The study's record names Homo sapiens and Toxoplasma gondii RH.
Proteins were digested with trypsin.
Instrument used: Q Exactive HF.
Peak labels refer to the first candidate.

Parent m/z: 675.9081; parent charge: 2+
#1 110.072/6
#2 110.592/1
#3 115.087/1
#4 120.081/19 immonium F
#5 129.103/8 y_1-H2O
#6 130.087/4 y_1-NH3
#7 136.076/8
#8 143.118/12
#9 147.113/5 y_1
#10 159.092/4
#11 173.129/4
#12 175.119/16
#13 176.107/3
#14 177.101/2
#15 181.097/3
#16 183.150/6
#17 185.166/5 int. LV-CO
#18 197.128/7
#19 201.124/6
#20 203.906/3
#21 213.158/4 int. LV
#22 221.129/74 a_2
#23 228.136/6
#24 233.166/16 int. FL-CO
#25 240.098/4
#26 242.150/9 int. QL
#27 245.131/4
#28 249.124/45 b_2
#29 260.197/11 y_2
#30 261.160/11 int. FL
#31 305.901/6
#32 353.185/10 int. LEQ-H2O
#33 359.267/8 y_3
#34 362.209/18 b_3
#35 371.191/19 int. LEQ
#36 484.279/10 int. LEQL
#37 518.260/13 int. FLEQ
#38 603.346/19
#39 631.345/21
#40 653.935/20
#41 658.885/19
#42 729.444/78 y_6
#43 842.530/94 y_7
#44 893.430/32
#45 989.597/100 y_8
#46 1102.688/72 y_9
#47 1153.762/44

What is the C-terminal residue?
Lysine, written K.

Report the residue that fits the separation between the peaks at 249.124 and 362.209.
The residue mass of leucine or isoleucine (L/I) is 113.084, which matches the gap of 113.085.

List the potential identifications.
TFLFLEQLVLK
Chance of being right: 0.99